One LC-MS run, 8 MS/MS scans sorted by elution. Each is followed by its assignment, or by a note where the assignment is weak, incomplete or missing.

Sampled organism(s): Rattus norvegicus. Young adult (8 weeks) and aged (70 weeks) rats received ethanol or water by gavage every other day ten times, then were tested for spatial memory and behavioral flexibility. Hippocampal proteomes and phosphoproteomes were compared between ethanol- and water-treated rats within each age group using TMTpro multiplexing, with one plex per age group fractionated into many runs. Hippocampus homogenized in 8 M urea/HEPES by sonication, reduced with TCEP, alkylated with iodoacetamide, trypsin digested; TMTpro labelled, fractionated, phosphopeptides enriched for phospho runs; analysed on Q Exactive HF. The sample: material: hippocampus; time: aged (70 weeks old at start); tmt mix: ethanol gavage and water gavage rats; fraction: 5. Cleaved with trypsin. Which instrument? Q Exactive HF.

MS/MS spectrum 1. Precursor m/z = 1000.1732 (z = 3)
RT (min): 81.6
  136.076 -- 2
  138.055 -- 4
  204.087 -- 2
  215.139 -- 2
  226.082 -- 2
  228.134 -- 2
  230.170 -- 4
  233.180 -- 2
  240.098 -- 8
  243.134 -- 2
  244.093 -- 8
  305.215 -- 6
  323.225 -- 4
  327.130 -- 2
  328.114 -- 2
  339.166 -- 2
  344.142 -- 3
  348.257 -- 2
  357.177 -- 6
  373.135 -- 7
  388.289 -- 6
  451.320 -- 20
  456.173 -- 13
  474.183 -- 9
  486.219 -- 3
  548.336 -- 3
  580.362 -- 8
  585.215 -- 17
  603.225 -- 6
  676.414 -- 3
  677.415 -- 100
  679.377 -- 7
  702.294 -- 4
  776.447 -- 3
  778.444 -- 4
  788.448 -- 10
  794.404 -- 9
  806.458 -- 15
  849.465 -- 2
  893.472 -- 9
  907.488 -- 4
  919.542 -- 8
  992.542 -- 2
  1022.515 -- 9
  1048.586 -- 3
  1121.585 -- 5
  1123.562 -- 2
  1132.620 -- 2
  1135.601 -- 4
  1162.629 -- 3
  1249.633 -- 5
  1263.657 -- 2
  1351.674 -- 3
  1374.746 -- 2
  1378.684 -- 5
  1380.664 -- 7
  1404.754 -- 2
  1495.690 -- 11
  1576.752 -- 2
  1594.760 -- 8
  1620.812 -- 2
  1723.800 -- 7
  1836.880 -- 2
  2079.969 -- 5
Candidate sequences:
* [Acetyl]-SQDTEVDMK[TMTpro]DVELNELEPEK[TMTpro] (confidence 0.99)
Chemical formula: C115[13C]14H210N26[15N]4O48S | Explained intensity: 77%
What each peak is: EL-CO internal = 215.139; LN internal = 228.134; b2-H2O = 240.098; EL internal = 243.134; QD internal = 244.093; tag ion = 305.215; ELN-H2O internal = 339.166; ELN internal = 357.177; b3 = 373.135; y1 = 451.320; b4-H2O = 456.173; b4 = 474.183; ELNE internal = 486.219; K[TMTpro]D internal = 548.336; y2 = 580.362; b5-H2O = 585.215; b5 = 603.225; y3 = 677.415; DMK[TMTpro] internal = 679.377; b6 = 702.294; K[TMTpro]DVE internal = 776.447; VDMK[TMTpro] internal = 778.444; y4-H2O = 788.448; DMK[TMTpro]D internal = 794.404; y4 = 806.458; y5 = 919.542; y6 = 1048.586; y7 = 1162.629; b9 = 1380.664; y9 = 1404.754; b10 = 1495.690; b11-H2O = 1576.752; b11 = 1594.760; b12 = 1723.800; b13 = 1836.880; b15 = 2079.969

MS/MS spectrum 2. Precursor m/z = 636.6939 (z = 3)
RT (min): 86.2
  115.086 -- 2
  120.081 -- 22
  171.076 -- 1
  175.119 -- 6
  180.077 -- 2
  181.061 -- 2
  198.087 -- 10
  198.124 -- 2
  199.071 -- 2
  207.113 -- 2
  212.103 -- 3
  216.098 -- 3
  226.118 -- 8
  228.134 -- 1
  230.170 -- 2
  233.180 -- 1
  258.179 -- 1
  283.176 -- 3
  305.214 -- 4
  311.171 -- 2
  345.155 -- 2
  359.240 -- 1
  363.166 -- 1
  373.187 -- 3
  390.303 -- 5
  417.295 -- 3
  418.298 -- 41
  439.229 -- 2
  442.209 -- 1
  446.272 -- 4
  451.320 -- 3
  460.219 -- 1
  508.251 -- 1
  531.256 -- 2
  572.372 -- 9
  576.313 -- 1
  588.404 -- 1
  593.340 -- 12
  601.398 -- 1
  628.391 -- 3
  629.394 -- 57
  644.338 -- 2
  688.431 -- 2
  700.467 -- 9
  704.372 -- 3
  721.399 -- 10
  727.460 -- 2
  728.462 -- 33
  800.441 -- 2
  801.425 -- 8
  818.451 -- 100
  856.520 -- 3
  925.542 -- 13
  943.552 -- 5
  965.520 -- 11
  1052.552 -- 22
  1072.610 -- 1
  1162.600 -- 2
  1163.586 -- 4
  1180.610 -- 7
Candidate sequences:
* [TMTpro]-LPGGVQSFPQFSALR (confidence 0.99)
Chemical formula: C82[13C]7H139N21[15N]2O23 | Explained intensity: 93%
What each peak is: immonium F = 120.081; y1 = 175.119; QS-H2O internal = 198.087; PQ-CO internal = 198.124; PGG internal = 212.103; QS internal = 216.098; PQ internal = 226.118; VQ internal = 228.134; tag ion = 305.214; PGGV internal = 311.171; QSF-H2O internal = 345.155; y3 = 359.240; QSF internal = 363.166; FPQ internal = 373.187; a1 = 390.303; b1 = 418.298; PGGVQ internal = 439.229; y4 = 446.272; QSFP internal = 460.219; PQFSA internal = 531.256; b3 = 572.372; y5-NH3 = 576.313; y5 = 593.340; a4 = 601.398; b4 = 629.394; PQFSAL internal = 644.338; a5 = 700.467; y6-NH3 = 704.372; y6 = 721.399; b5 = 728.462; y7-H2O = 800.441; y7-NH3 = 801.425; y7 = 818.451; b6 = 856.520; b7-H2O = 925.542; b7 = 943.552; y8 = 965.520; y9 = 1052.552; b8-H2O = 1072.610; y10-H2O = 1162.600; y10-NH3 = 1163.586; y10 = 1180.610

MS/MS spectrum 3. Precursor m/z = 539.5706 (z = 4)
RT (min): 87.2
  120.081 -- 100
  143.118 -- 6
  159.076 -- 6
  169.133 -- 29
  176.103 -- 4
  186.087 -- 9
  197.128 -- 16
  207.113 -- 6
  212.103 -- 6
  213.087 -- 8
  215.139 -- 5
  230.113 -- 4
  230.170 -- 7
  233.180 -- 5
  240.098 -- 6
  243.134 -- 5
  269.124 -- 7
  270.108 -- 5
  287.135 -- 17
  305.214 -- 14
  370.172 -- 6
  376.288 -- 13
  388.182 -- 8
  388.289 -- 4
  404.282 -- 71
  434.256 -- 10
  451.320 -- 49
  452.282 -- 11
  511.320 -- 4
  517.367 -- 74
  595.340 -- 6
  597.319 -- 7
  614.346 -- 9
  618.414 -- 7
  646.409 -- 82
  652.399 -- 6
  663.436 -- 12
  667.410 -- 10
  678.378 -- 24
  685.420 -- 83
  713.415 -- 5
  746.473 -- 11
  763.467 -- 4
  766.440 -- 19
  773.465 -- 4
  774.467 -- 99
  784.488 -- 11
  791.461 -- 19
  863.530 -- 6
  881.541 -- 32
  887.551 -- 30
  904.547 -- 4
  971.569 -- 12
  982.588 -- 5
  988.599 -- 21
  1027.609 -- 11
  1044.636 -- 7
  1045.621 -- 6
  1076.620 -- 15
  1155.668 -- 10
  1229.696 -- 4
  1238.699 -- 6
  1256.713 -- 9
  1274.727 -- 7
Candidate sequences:
* [TMTpro]-VLEQLTGQTPVFSK[TMTpro] (confidence 0.99)
Chemical formula: C86[13C]14H165N19[15N]4O28 | Explained intensity: 79%
What each peak is: immonium F = 120.081; TG internal = 159.076; PV-CO internal = 169.133; GQ internal = 186.087; PV internal = 197.128; QT-H2O internal = 212.103; LT internal = 215.139; QT internal = 230.113; LE internal = 243.134; TGQ-H2O internal = 269.124; TGQ internal = 287.135; tag ion = 305.214; a1 = 376.288; TGQT internal = 388.182; b1 = 404.282; y1 = 451.320; b2 = 517.367; a3 = 618.414; b3 = 646.409; y3-H2O = 667.410; y3 = 685.420; a4 = 746.473; b4 = 774.467; y4 = 784.488; y5-H2O = 863.530; y5 = 881.541; b5 = 887.551; b6-NH3 = 971.569; y6 = 982.588; b6 = 988.599; b7-H2O = 1027.609; b7 = 1045.621; b8-H2O = 1155.668; b9-H2O = 1256.713; b9 = 1274.727

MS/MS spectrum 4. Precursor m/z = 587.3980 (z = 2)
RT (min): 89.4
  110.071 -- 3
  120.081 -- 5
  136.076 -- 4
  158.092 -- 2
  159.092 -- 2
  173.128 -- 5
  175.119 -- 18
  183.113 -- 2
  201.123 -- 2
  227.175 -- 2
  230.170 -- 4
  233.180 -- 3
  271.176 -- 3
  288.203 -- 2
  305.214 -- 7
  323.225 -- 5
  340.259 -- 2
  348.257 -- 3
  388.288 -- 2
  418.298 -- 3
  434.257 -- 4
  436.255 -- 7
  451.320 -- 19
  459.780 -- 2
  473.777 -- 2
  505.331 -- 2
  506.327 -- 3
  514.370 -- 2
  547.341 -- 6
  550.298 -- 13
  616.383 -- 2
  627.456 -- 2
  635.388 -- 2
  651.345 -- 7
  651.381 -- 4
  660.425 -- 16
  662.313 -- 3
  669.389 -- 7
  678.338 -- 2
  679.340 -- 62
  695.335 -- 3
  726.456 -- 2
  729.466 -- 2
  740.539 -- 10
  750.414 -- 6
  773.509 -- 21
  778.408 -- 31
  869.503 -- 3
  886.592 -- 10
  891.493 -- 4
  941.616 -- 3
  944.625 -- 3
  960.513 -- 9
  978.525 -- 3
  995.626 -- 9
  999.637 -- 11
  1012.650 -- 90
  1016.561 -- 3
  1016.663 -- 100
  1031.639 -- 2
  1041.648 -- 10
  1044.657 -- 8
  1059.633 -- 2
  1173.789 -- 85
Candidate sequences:
* [TMTpro]-EILLIIR (confidence 0.50)
* [TMTpro]-EILILLR (confidence 0.30)
What each peak is (first sequence): y1-NH3 = 158.092; y1 = 175.119; y2-NH3 = 271.176; y2 = 288.203; tag ion = 305.214; b1 = 434.257; y4 = 514.370; b2 = 547.341; y5 = 627.456; b3 = 660.425; y6 = 740.539; b4 = 773.509; b5 = 886.592; p = 1173.789

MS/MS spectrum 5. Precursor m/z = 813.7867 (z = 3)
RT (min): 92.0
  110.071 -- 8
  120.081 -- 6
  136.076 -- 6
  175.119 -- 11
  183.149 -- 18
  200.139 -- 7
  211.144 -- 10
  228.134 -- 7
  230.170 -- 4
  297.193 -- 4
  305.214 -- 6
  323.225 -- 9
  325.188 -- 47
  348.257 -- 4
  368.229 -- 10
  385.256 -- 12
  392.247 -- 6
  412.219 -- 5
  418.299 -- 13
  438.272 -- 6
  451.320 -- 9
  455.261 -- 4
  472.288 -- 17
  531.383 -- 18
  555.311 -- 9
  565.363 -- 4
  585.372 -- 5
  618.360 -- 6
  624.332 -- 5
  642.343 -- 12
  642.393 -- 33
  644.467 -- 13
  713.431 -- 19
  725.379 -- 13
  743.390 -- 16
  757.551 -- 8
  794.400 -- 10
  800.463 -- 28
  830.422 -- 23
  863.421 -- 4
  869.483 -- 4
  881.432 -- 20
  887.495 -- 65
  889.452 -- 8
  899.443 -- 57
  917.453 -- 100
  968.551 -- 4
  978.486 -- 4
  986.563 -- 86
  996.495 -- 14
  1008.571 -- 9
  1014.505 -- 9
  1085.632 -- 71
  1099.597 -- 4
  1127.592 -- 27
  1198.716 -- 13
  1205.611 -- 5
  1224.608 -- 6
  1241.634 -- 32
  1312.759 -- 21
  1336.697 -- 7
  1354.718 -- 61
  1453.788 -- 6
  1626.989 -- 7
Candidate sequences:
* [TMTpro]-SYSTSSPINIVVSSAGLSPIR (confidence 0.99)
Chemical formula: C101[13C]7H180N26[15N]2O35 | Explained intensity: 83%
What each peak is: immonium Y = 136.076; y1 = 175.119; PI-CO internal = 183.149; PI internal = 211.144; y4-NH3++ = 228.134; tag ion = 305.214; PIN internal = 325.188; y3-NH3 = 368.229; y3 = 385.256; b1 = 392.247; SPIN internal = 412.219; PINI internal = 438.272; y4-NH3 = 455.261; y4 = 472.288; b2 = 555.311; y5 = 585.372; b3-H2O = 624.332; b3 = 642.343; y6 = 642.393; y7 = 713.431; b4-H2O = 725.379; b4 = 743.390; y8 = 800.463; b5 = 830.422; y9-H2O = 869.483; y9 = 887.495; b6-H2O = 899.443; b6 = 917.453; y10-H2O = 968.551; y10 = 986.563; b7-H2O = 996.495; b7 = 1014.505; y11 = 1085.632; a8 = 1099.597; b8 = 1127.592; y12 = 1198.716; b9-NH3 = 1224.608; b9 = 1241.634; y13 = 1312.759; b10-H2O = 1336.697; b10 = 1354.718; b11 = 1453.788

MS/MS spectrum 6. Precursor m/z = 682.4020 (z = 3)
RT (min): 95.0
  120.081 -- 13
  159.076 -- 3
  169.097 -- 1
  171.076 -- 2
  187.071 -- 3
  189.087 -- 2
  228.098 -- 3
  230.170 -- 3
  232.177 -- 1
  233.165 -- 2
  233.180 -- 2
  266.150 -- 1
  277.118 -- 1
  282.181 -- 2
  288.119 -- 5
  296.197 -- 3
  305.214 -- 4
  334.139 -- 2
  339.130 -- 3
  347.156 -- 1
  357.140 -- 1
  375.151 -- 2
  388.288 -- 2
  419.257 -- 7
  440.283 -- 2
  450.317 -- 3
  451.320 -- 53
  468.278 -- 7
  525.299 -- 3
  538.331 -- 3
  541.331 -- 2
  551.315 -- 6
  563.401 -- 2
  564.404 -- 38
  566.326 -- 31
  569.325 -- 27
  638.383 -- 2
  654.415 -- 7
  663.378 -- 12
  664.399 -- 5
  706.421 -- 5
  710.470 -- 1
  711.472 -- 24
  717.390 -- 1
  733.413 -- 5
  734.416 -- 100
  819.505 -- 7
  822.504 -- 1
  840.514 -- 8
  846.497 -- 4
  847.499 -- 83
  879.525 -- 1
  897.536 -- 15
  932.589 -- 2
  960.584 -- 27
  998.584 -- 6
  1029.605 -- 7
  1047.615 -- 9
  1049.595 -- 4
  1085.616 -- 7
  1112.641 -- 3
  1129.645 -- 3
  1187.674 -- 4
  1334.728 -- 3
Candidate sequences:
* [TMTpro]-NFPALLSTGEFLK[TMTpro] (confidence 0.99)
Chemical formula: C84[13C]14H155N17[15N]4O25 | Explained intensity: 82%
What each peak is: immonium F = 120.081; TG internal = 159.076; PA internal = 169.097; ST-H2O internal = 171.076; GE internal = 187.071; ST internal = 189.087; EF internal = 277.118; PAL internal = 282.181; TGE internal = 288.119; tag ion = 305.214; GEF internal = 334.139; STGE internal = 375.151; b1 = 419.257; y1 = 451.320; a2 = 538.331; y2 = 564.404; b2 = 566.326; b3 = 663.378; a4 = 706.421; y3 = 711.472; b4-NH3 = 717.390; b4 = 734.416; a5 = 819.505; y4-H2O = 822.504; y4 = 840.514; b5 = 847.499; y5-H2O = 879.525; y5 = 897.536; a6 = 932.589; b6 = 960.584; y6 = 998.584; b7-H2O = 1029.605; b7 = 1047.615; y7 = 1085.616; b9-H2O = 1187.674; b10 = 1334.728

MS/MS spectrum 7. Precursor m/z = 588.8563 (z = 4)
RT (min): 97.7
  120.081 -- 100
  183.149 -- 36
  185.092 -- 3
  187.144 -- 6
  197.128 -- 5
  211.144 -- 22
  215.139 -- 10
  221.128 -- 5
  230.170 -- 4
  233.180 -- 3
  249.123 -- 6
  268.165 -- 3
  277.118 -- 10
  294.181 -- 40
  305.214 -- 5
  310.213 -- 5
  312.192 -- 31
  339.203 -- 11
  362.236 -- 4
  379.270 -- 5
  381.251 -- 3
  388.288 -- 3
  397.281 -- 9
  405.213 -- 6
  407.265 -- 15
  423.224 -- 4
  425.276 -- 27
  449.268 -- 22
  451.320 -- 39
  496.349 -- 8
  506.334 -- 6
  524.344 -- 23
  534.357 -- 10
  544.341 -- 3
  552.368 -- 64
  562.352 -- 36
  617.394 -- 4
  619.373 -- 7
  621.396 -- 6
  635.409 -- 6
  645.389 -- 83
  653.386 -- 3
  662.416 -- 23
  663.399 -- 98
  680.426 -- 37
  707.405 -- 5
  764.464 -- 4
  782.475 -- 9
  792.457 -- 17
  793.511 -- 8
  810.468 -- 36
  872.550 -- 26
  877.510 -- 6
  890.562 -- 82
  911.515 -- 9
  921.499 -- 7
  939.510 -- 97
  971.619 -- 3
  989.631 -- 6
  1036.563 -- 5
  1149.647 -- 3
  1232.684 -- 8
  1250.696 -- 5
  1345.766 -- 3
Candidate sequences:
* [TMTpro]-GSLTFEPLTLVPIQTK[TMTpro] (confidence 0.99)
Chemical formula: C97[13C]14H184N20[15N]4O30 | Explained intensity: 92%
What each peak is: immonium F = 120.081; PL-CO internal = 183.149; LT-CO internal = 187.144; VP internal = 197.128; PL internal = 211.144; LT internal = 215.139; TF-CO internal = 221.128; TF internal = 249.123; FE internal = 277.118; PLT-H2O internal = 294.181; tag ion = 305.214; LVP internal = 310.213; PLT internal = 312.192; PIQ internal = 339.203; b1 = 362.236; PLTL internal = 425.276; b2 = 449.268; y1 = 451.320; PLTLV internal = 524.344; a3 = 534.357; b3-H2O = 544.341; y2 = 552.368; b3 = 562.352; PLTLVP internal = 621.396; a4 = 635.409; b4-H2O = 645.389; y3-H2O = 662.416; b4 = 663.399; y3 = 680.426; a5 = 782.475; b5-H2O = 792.457; y4 = 793.511; b5 = 810.468; y5-H2O = 872.550; y5 = 890.562; a6 = 911.515; b6-H2O = 921.499; b6 = 939.510; y6-H2O = 971.619; y6 = 989.631; b7 = 1036.563; b8 = 1149.647; b9-H2O = 1232.684; b9 = 1250.696; b10-H2O = 1345.766

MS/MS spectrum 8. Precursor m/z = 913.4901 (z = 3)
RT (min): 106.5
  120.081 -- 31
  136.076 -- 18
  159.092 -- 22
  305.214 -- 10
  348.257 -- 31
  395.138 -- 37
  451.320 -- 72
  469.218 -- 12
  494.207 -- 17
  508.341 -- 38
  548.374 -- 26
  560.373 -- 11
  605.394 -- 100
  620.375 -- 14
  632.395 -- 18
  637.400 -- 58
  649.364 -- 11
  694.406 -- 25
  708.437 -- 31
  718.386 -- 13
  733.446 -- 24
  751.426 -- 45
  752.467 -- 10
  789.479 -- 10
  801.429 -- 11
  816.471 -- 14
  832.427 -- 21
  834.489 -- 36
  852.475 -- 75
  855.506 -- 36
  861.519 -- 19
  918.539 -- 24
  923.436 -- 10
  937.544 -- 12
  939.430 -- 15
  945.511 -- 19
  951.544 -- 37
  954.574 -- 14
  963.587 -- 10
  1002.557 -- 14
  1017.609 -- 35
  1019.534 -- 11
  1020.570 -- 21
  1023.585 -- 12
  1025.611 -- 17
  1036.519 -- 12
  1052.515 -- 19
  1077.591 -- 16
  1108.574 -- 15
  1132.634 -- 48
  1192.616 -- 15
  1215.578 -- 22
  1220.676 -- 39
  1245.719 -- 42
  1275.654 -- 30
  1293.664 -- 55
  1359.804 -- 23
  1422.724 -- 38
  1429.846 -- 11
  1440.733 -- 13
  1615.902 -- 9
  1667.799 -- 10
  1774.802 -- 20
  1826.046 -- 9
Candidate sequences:
* [TMTpro]-DVLTTWGDTFFSIVTGGEGK[TMTpro] (confidence 0.99)
Chemical formula: C113[13C]14H194N24[15N]4O38 | Explained intensity: 41%
What each peak is: immonium F = 120.081; immonium W = 159.092; tag ion = 305.214; y1 = 451.320; y2 = 508.341; b3 = 632.395; y4 = 694.406; b4 = 733.446; y5 = 751.426; b5-H2O = 816.471; b5 = 834.489; y6 = 852.475; y7 = 951.544; b6-H2O = 1002.557; b6 = 1020.570; b7 = 1077.591; b8 = 1192.616; b9-H2O = 1275.654; b9 = 1293.664; b10-H2O = 1422.724; b10 = 1440.733